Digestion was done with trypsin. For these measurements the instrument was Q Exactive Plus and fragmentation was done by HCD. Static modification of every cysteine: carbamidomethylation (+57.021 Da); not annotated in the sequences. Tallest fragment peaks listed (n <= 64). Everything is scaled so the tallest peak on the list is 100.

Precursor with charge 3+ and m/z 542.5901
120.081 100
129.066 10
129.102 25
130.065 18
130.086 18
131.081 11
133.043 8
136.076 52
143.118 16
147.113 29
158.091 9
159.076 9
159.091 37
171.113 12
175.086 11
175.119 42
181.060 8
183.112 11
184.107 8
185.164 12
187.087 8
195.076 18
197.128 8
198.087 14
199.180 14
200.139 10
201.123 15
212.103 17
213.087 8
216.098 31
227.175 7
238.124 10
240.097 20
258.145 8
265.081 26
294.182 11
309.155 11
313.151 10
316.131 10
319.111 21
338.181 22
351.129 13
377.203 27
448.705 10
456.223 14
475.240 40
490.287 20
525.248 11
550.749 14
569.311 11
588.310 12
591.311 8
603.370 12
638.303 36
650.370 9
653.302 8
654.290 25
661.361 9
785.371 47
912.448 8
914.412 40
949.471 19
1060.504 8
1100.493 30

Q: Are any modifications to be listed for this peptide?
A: No modification to report.

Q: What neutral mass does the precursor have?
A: A neutral mass of 1624.748 Da follows from (m/z − 1.00728) × 3.

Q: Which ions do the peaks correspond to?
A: 120.081: imm(F); 136.076: imm(Y); 158.091: y1-NH3+; 159.091: imm(W); 175.119: y1+; 184.107: a2+; 195.076: b2-NH3+; 198.087: int(SQ-H2O); 212.103: b2+; 216.098: int(SQ); 238.124: y3++; 313.151: int(PSQ); 316.131: int(WE); 338.181: y2+; 448.705: y6-H2O++; 475.240: y3+; 550.749: y7++; 638.303: y4+; 785.371: y5+; 914.412: y6+; 1100.493: y7+

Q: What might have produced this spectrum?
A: NPSQVWEFYHYR
Estimated confidence: 0.99

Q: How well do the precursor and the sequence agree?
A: Error in ppm: +3.8 (calculated m/z 542.5880).

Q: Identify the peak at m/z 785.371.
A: The peak at m/z 785.371 comes from y5+, that is, the last 5 residues (FYHYR), charge 1+.